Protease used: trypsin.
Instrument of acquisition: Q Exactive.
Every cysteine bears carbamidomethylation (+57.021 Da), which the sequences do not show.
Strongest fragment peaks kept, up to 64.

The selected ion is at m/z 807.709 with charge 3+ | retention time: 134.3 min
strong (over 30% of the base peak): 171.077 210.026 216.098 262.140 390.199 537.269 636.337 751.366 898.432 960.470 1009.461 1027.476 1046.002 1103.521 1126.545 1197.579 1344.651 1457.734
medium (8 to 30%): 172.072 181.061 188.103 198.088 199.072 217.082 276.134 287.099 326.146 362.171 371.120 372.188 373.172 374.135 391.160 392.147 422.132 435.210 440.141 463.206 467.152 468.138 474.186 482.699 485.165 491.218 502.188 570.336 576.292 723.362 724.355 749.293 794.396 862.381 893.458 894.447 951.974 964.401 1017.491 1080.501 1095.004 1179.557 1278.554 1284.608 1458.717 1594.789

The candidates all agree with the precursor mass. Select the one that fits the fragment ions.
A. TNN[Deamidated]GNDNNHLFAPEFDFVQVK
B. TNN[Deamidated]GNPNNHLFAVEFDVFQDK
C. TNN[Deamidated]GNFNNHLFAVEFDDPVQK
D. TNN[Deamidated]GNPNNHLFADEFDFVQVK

Option B.

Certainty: 0.98
Explained peaks:
m/z 262.140: y2
m/z 390.199: y3
m/z 537.269: y4
m/z 636.337: y5
m/z 751.366: y6
m/z 898.432: y7
m/z 1027.476: y8
m/z 1126.545: y9
m/z 1197.579: y10
m/z 1344.651: y11
m/z 1457.734: y12
m/z 1594.789: y13
m/z 960.470: y16²⁺
m/z 1017.491: y17²⁺
m/z 1046.002: y18²⁺
m/z 1103.521: y19²⁺
m/z 216.098: b2
m/z 502.188: b5
m/z 482.699: b9²⁺
m/z 1080.501: b19²⁺
m/z 372.188: y3-H2O
m/z 373.172: y3-NH3
m/z 1009.461: y8-H2O
m/z 1095.004: y19-NH3²⁺
m/z 198.088: b2-H2O
m/z 199.072: b2-NH3
m/z 371.120: b4-NH3
m/z 485.165: b5-NH3
m/z 474.186: b9-NH3²⁺
m/z 1278.554: b12-NH3
m/z 188.103: a2
m/z 172.072: int GN
m/z 276.134: int FQ
m/z 287.099: int NN[Deamidated]G
m/z 326.146: int NPN
m/z 362.171: int FDV
m/z 374.135: int EFD-H2O
m/z 391.160: int FQD
m/z 392.147: int EFD
m/z 463.206: int PNNH
m/z 491.218: int VEFD
m/z 576.292: int PNNHL
m/z 723.362: int PNNHLF